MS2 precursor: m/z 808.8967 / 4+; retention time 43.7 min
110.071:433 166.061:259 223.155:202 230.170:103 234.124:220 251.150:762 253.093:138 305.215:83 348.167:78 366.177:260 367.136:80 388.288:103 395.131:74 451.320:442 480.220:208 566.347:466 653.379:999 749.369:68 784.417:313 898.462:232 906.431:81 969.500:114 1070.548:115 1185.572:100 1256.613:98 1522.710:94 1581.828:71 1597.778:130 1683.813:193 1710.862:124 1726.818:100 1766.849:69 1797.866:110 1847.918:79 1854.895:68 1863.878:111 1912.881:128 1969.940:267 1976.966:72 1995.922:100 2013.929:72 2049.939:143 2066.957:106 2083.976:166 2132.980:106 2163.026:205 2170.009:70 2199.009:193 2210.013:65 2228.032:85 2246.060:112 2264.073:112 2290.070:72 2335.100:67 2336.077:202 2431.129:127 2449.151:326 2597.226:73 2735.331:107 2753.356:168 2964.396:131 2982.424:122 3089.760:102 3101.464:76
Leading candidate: LHDNPLTDENK(tmtpro)EHEADTANMSDK(tmtpro) (99%)
Chemical formula: C122[13C]14H216N34[15N]4O50S | Precursor error: -0.7 ppm | Intensity explained: 67% | Cleavages seen: 16 of 22 | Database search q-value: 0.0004 | Protein's organism: Rattus norvegicus | Observed mass: 3231.558 Da | Residues the ladder does not order: L1-H2, P5-D8, E9-K11
Peak assignments: 451.32 y(1) | 566.35 y(2) | 653.38 y(3) | 784.42 y(4) | 898.46 y(5) | 969.50 y(6) | 1070.55 y(7) | 1185.57 y(8) | 1256.61 y(9) | 1522.71 y(11) | 2753.36 y(19) | 2982.42 y(21) | 251.15 b(2) | 366.18 b(3) | 480.22 b(4) | 906.43 b(8) | 1581.83 b(11) | 1710.86 b(12) | 1847.92 b(13) | 1976.97 b(14) | 2163.03 b(16) | 2264.07 b(17) | 2335.10 b(18) | 2449.15 b(19) | 2735.33 y(19)-H2O | 2964.40 y(21)-H2O | 3101.46 y(22)-H2O | 348.17 b(3)-H2O | 2246.06 b(17)-H2O | 2431.13 b(19)-H2O | 223.16 a(2) | 253.09 int. HD | 367.14 int. HDN | 110.07 immonium H | 305.22 cleaved tag

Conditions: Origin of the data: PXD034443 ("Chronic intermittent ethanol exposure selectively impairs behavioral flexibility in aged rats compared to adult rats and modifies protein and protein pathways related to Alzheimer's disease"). Organism(s): Rattus norvegicus. Conditions of this sample: material: hippocampus; time: young adult (8 weeks old at start); tmt mix: ethanol gavage and water gavage rats; fraction: 6. enzyme=trypsin. Analysis was carried out on Q Exactive HF.